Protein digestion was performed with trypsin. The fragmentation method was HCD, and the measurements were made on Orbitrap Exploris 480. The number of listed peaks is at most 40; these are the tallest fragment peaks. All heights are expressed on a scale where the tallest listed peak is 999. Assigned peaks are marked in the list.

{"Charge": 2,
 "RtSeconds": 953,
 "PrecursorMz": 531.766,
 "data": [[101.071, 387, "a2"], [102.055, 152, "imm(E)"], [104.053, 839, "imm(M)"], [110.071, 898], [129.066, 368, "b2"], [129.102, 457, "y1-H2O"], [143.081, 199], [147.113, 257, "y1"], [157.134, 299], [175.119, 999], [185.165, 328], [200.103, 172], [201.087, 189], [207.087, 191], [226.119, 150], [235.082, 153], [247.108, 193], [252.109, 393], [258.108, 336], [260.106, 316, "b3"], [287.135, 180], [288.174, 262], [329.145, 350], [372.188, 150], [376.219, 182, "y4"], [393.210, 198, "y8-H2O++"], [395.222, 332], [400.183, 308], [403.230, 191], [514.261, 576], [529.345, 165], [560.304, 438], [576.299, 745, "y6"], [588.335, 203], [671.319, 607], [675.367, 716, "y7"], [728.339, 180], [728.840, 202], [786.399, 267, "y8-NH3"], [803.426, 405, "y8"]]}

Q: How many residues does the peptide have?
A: The peptide has 11 residues.

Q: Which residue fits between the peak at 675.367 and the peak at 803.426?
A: The gap equals 128.059 and corresponds to glutamine (Q), which has a residue mass of 128.059.

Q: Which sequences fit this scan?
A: AGMQVAESAAK (prob. 99%)